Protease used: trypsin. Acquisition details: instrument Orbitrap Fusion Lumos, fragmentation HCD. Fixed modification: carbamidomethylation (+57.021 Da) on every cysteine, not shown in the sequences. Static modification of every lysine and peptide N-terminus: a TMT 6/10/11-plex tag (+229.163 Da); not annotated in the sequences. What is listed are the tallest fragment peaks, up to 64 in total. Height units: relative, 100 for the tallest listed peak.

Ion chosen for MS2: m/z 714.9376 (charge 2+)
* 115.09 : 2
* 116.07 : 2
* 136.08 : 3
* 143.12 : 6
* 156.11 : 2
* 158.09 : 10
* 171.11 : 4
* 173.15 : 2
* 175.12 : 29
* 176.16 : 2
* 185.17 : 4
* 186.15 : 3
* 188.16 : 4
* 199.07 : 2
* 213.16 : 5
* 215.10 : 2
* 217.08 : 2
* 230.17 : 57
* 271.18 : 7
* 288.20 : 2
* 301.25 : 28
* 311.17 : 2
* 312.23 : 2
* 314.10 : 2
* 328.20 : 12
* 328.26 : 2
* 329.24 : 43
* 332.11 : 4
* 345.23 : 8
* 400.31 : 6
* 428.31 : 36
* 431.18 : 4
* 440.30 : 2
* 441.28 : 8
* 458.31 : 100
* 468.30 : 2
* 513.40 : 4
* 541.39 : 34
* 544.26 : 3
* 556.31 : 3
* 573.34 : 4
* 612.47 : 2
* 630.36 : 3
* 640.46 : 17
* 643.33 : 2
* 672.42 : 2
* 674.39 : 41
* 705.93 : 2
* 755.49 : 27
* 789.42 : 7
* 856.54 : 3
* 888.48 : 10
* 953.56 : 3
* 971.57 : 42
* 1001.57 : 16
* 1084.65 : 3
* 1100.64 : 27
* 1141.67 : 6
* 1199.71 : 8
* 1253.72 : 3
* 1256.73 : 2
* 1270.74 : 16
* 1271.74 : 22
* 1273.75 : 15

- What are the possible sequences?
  {"VVLVDTDIGLR": "near certain"}

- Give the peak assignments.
  175.12 (y1+); 288.20 (y2+); 345.23 (y3+); 458.31 (y4+); 573.34 (y5+); 674.39 (y6+); 789.42 (y7+); 888.48 (y8+); 1001.57 (y9+); 1100.64 (y10+); 329.24 (b1+); 428.31 (b2+); 541.39 (b3+); 640.46 (b4+); 755.49 (b5+); 856.54 (b6+); 971.57 (b7+); 1084.65 (b8+); 1141.67 (b9+); 158.09 (y1-NH3+); 271.18 (y2-NH3+); 328.20 (y3-NH3+); 440.30 (y4-H2O+); 441.28 (y4-NH3+); 556.31 (y5-NH3+); 953.56 (b7-H2O+); 301.25 (a1+); 400.31 (a2+); 513.40 (a3+); 612.47 (a4+); 705.93 (precursor-H2O++); 143.12 (IG-CO internal); 171.11 (IG internal); 185.17 (VL-CO internal); 199.07 (DT-H2O internal); 213.16 (VL internal); 215.10 (VD internal); 217.08 (DT internal); 312.23 (VLV internal); 314.10 (DTD-H2O internal); 332.11 (DTD internal); 431.18 (VDTD internal); 230.17 (whole tag)